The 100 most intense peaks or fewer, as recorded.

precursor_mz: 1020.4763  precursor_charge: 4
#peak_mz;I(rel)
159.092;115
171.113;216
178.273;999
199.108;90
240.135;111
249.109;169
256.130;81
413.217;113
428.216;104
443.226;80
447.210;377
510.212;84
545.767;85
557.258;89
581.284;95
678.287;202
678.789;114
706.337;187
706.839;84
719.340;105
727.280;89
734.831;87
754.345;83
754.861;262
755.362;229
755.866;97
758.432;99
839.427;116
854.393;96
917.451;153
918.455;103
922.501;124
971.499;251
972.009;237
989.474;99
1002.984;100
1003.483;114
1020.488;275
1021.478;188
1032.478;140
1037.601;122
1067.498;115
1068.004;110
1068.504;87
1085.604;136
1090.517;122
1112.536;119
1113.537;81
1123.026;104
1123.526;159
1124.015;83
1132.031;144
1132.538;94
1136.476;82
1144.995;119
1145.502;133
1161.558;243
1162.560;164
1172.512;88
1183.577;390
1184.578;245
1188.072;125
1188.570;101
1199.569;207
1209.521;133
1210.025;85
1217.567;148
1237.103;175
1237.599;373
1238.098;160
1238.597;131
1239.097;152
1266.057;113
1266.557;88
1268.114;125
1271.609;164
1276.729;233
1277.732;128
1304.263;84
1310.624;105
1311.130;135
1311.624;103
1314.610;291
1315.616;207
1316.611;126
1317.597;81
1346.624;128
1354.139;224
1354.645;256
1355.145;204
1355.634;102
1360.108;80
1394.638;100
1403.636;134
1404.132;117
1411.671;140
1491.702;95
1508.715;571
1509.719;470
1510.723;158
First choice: AVTC[Carbamidomethyl]SSIKENALSSGTLQEEQRT[Phospho]PPPGQDTQQFHEK
Reliability: 95%
Theoretical neutral mass: 4077.8739 Da
Error: +0.5 ppm
Intensity explained: 45%
Bond coverage: 11 of 35
Measured neutral mass: 4077.876 Da
Order not shown by the fragments: A1-V2, T3-I7, K8-N10, L12-T23, G27-Q28, T30-F33, H34-K36
Assignments: 413.217 (y3), 917.451 (y7), 1032.478 (y8), 1217.567 (y10), 1314.610 (y11), 1411.671 (y12), 706.337 (y12^2+), 1508.715 (y13), 754.861 (y13^2+), 171.113 (b2), 719.340 (b7), 1090.517 (b10), 545.767 (b10^2+), 1161.558 (b11), 581.284 (b11^2+), 1394.638 (y12-NH3), 1491.702 (y13-NH3), 1002.984 (y17-H3PO4^2+), 1067.498 (y18-H3PO4^2+), 1188.072 (y20-H3PO4^2+), 1310.624 (y23-H3PO4^2+), 1354.139 (y24-H3PO4^2+), 1020.488 (prec^4+), 428.216 (int. ENAL), 443.226 (int. KENA), 706.839 (y12^2+ 13C), 755.362 (y13^2+ 13C), 755.866 (y13^2+ 13C2), 918.455 (y7 13C), 1003.483 (y17-H3PO4^2+ 13C), 1068.004 (y18-H3PO4^2+ 13C), 1068.504 (y18-H3PO4^2+ 13C2), 1162.560 (b11 13C), 1188.570 (y20-H3PO4^2+ 13C), 1311.130 (y23-H3PO4^2+ 13C), 1311.624 (y23-H3PO4^2+ 13C2), 1315.616 (y11 13C), 1316.611 (y11 13C2), 1317.597 (y11 13C3), 1354.645 (y24-H3PO4^2+ 13C), 1355.145 (y24-H3PO4^2+ 13C2), 1355.634 (y24-H3PO4^2+ 13C3), 1509.719 (y13 13C), 1510.723 (y13 13C2)

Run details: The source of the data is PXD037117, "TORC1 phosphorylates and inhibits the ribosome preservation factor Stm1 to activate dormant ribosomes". The study's record names Saccharomyces cerevisiae and Homo sapiens. Instrument used: Orbitrap Fusion Lumos.